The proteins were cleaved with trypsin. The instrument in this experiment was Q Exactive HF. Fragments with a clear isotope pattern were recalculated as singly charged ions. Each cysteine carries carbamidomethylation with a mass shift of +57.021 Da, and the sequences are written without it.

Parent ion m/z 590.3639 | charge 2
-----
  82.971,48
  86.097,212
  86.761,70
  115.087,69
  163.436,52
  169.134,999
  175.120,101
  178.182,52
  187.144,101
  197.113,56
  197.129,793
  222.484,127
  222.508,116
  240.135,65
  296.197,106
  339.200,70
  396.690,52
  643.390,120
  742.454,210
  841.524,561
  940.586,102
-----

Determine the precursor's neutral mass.
1178.713 Da, i.e. (m/z − 1.00728) × 2.

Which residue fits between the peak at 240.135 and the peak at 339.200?
Taking the difference yields 99.065, in agreement with valine (V), residue mass 99.068.

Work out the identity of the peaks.
ion	m/z
imm. L/I	86.097
a2	115.087
y1	175.120
b3	240.135
PVV internal	296.197
b4	339.200
y5	643.390
y6	742.454
y7	841.524
y8	940.586

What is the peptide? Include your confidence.
AAPVVVQNIIR
Posterior probability: 99%